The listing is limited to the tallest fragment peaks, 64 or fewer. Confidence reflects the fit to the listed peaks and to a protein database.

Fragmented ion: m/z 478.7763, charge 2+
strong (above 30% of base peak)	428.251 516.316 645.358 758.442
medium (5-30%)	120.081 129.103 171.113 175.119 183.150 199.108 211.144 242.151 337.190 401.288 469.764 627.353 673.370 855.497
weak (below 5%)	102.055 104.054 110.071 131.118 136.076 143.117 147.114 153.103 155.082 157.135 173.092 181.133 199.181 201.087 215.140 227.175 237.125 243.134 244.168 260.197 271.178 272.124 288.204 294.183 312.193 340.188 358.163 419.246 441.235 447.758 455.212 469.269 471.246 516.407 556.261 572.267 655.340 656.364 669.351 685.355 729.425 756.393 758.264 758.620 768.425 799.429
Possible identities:
- TPLEDIIR, 50%
- TPIEDIIR, 50%
Observed mass: 955.538 Da
Interpreted peaks for the first candidate: 175.119: y1; 288.204: y2; 401.288: y3; 516.316: y4; 645.358: y5; 758.442: y6; 855.497: y7; 428.251: y7(2+); 199.108: b2; 312.193: b3; 441.235: b4; 556.261: b5; 669.351: b6; 271.178: y2-NH3; 627.353: y5-H2O; 419.246: y7-H2O(2+); 294.183: b3-H2O; 171.113: a2; 183.150: int PL-CO; 199.181: int II-CO; 211.144: int PL; 215.140: int LE-CO; 227.175: int II; 243.134: int LE; 340.188: int PLE; 358.163: int LED; 455.212: int PLED; 471.246: int LEDI; 102.055: E immonium

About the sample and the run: The study covers Nitratidesulfovibrio vulgaris str. Hildenborough and Methanococcus maripaludis S2. The sample: treatment: monoculture; material: whole cells; medium: CCMA medium, anaerobic, 37 °C; time: stationary phase. enzyme=trypsin. Measured on Orbitrap Exploris 480 (HCD).